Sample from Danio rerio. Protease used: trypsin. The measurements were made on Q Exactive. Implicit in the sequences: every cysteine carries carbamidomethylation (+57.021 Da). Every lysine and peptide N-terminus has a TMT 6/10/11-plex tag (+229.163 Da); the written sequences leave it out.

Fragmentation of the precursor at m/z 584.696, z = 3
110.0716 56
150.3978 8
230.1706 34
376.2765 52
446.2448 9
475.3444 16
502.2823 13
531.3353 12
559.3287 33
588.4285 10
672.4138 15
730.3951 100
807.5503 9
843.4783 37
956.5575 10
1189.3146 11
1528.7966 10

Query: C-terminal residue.
Lysine, symbol K.

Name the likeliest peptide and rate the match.
NASIDILHAIVK (confident)

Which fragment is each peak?
- 110.0716: immonium H
- 230.1706: tag ion
- 376.2765: y1+
- 475.3444: y2+
- 502.2823: b3+
- 588.4285: y3+
- 730.3951: b5+
- 843.4783: b6+
- 956.5575: b7+

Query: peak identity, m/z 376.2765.
The annotation at m/z 376.2765 is y1+, which stands for the last residue (K), charge 1+.

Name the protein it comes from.
26S proteasome non-ATPase regulatory subunit 11A (psmd11a, F6P3G4), residues 20 to 31.

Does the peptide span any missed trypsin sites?
No, none.